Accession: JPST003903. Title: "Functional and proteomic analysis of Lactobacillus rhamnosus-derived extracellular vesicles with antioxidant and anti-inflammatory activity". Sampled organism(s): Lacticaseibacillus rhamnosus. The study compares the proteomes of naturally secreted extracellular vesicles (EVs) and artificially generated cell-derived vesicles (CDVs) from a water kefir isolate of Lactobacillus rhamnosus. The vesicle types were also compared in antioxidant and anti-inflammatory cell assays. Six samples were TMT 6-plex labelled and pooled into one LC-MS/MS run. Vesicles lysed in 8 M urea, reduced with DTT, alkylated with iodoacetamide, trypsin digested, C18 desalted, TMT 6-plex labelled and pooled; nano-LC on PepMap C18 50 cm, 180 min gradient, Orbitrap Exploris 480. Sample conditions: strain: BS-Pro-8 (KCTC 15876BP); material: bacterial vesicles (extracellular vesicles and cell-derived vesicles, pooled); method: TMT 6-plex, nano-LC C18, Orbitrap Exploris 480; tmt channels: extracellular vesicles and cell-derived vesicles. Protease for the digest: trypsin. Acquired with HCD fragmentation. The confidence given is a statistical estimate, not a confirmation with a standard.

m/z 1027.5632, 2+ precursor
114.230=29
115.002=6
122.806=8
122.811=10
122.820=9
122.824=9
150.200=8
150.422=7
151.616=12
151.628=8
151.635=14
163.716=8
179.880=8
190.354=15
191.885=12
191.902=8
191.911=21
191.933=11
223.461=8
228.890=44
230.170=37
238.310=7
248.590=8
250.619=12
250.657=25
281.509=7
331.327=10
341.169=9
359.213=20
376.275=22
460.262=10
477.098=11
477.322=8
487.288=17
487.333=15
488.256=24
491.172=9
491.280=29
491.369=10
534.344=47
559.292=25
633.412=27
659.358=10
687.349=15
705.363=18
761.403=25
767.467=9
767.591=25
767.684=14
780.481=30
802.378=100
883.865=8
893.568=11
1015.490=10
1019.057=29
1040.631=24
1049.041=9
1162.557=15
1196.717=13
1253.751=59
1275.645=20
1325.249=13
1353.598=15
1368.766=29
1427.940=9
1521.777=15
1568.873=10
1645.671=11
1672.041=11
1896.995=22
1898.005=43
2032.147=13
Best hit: [TMT6plex]-EEAQNGGVFLFVGTK[TMT6plex]
Chance of being right: 90%
Competing matches: n/a
Molecular formula: C88[13C]8H150N20[15N]2O27
Monoisotopic mass: 2053.1250 Da
Precursor error: -6.4 ppm
Species: Lacticaseibacillus rhamnosus
Precursor neutral mass: 2053.112 Da
Annotated peaks: 230.17: intact tag | 359.21: b1 | 376.28: y1 | 460.26: a2 | 477.32: y2 | 488.26: b2 | 534.34: y3 | 559.29: b3 | 633.41: y4 | 659.36: a4 | 687.35: b4 | 780.48: y5 | 893.57: y6 | 1019.06: prec-NH3^2 | 1040.63: y7 | 1196.72: y9 | 1253.75: y10